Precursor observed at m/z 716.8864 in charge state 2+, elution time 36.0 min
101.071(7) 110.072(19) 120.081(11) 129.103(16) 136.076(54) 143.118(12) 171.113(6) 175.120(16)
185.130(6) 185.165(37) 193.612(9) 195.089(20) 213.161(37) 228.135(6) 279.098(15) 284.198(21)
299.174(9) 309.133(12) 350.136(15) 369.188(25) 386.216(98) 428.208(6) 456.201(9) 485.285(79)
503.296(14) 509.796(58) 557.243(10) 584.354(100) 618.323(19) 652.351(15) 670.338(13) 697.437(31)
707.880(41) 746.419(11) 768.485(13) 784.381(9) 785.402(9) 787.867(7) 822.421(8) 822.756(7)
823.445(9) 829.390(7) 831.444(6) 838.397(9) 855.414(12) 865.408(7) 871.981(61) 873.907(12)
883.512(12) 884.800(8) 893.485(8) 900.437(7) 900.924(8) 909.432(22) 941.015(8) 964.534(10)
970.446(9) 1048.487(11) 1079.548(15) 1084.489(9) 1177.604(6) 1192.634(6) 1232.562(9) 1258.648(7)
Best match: EGLDGLREFLGAR
Confidence in the match: high
Modified residues: none
Monoisotopic mass: 1431.7470 Da
Matched intensity: 13%
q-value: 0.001
Measured neutral mass: 1431.758 Da
Fragment matches:
509.80 → y9++
707.88 → prec-H2O++
175.12 → y1+
652.35 → y12++
120.08 → F immonium
1258.65 → b12+
831.44 → y7-NH3+
Probably mixed in: GHNFTLNADFDKVDTAAYDALVVPGGR, 4+, precursor 716.61. Ions: b2+ 195.09, b3+ 309.13, y4+ 386.22, b4+ 456.20, y5+ 485.29, b5+ 557.24, y6+ 584.35, y7+ 697.44, b8+ 855.41

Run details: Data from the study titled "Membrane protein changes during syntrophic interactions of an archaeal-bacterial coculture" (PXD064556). The study's record names Nitratidesulfovibrio vulgaris str. Hildenborough and Methanococcus maripaludis S2. Sample conditions: material: whole cells; medium: CCMA medium, anaerobic, 37 °C; time: stationary phase. Peptides were produced with trypsin as the protease. Acquisition details: instrument Orbitrap Exploris 480, fragmentation HCD.